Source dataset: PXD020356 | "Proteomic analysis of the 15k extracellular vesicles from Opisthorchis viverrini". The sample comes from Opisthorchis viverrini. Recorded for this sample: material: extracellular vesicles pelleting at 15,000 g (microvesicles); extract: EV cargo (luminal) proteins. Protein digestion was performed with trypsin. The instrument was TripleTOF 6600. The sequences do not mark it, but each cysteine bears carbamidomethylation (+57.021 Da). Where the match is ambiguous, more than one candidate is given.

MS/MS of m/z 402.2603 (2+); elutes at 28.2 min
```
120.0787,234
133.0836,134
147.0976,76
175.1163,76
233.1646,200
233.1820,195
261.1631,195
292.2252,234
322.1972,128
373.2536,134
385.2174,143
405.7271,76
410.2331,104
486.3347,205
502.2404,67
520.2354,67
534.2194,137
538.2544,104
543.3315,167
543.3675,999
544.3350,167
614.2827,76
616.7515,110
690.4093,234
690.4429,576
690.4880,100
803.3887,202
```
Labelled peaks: 175.12 y1 +R, 373.25 y3 +VV, 486.33 y4 +I, 543.37 y5 +G, 690.44 y6 +F, 261.16 b2 +IF, 233.16 a2, 120.08 imm F
Possible sequences: {"IFGIVVR": "low, 50%", "LFGLVVR": "low, 50%"}
The I/L forms fit the peaks equally well.
Precursor neutral mass: 802.506 Da